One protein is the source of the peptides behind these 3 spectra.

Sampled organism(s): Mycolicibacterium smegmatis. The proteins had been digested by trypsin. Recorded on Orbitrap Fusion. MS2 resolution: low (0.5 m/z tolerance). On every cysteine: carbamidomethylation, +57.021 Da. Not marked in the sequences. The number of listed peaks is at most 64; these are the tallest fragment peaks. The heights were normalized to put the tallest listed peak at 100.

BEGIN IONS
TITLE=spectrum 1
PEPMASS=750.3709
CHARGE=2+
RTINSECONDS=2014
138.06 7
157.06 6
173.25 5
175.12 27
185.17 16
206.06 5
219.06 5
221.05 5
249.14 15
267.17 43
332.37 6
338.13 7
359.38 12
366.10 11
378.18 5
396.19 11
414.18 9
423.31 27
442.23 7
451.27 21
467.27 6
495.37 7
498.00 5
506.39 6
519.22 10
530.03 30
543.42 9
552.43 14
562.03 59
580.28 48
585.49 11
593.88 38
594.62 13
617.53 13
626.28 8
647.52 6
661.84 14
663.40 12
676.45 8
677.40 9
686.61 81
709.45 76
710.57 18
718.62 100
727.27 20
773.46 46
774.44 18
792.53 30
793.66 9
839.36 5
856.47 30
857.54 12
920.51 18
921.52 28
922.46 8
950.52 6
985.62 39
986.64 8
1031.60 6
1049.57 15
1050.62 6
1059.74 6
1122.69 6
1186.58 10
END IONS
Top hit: LAEHEM[+15.9949]PGLM[+15.9949]ALR
How sure: 99%
Peaks accounted for: 580.28 -> b5 | 773.46 -> y7 | 593.88 -> y10++ | 175.12 -> y1 | 423.31 -> a4 | 451.27 -> b4 | 727.27 -> b6 | 920.51 -> y8 | 774.44 -> y7 13C | 185.17 -> b2 | 1049.57 -> y9 | 663.40 -> b12++ | 359.38 -> y3 | 1186.58 -> y10 | 676.45 -> y6 | 506.39 -> y4 | 1050.62 -> y9 13C | 1031.60 -> y9-H2O

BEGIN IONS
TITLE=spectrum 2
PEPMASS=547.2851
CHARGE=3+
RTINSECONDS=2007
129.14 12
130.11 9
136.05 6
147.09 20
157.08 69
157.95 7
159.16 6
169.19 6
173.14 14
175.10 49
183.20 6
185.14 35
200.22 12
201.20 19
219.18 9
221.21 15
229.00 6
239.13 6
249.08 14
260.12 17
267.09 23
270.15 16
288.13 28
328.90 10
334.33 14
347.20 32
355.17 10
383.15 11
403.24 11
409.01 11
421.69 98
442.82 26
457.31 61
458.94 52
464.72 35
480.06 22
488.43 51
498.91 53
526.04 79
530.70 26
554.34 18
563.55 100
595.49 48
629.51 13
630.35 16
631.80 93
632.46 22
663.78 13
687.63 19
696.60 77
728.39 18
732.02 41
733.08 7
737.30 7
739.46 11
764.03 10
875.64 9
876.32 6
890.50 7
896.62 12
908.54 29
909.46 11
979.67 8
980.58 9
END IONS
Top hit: LAEHEM[+15.9949]PGLMALRR
How sure: 99%
Peaks accounted for: 563.55 -> b10++ | 157.08 -> a2 or y1-H2O | 457.31 -> y8++ | 175.10 -> y1 | 595.49 -> y10++ | 185.14 -> b2 | 530.70 -> y9++ | 728.39 -> y12++ | 554.34 -> b10-H2O++ | 663.78 -> y11++ | 409.01 -> y7++ | 764.03 -> y13++

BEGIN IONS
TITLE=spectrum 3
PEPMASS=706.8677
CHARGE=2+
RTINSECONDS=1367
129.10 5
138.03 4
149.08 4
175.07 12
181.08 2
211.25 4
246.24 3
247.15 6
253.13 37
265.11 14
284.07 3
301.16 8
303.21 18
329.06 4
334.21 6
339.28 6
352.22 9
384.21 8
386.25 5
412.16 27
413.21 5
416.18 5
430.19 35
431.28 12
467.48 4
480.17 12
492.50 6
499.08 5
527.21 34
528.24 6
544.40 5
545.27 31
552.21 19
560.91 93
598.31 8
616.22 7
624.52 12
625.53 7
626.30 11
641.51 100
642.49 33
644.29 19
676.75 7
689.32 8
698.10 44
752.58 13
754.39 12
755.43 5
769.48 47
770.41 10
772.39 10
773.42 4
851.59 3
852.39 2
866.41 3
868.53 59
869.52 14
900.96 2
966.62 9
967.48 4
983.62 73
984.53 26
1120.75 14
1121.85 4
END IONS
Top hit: EYHDVQPLKGAR
How sure: 99%
Peaks accounted for: 641.51 -> y6 | 560.91 -> y10++ | 983.62 -> y9 | 868.53 -> y8 | 769.48 -> y7 | 698.10 -> prec-H2O++ | 430.19 -> b3 | 527.21 -> b4-H2O | 642.49 -> y6 13C | 545.27 -> b4 | 412.16 -> b3-H2O | 984.53 -> y9 13C | 644.29 -> b5 | 303.21 -> y3 | 265.11 -> a2 | 1120.75 -> y10 | 869.52 -> y8 13C | 754.39 -> b6-H2O | 431.28 -> y4 | 175.07 -> y1 | 626.30 -> b5-H2O | 770.41 -> y7 13C | 772.39 -> b6 | 966.62 -> y9-NH3 | 616.22 -> a5 | 492.50 -> y9++ | 544.40 -> y5 | 413.21 -> b3-H2O 13C | 773.42 -> b6 13C | 967.48 -> y9-NH3 13C | 1121.85 -> y10 13C | 246.24 -> y2 | 851.59 -> y8-NH3

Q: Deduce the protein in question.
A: Adenosylhomocysteinase (ahcY, A4ZHR8).

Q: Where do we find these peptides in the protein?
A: LAEHEMPGLMALR (31-43), LAEHEMPGLMALRR (31-44), EYHDVQPLKGAR (45-56).

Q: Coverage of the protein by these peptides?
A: Coverage by residue: 26 of 485 (5%).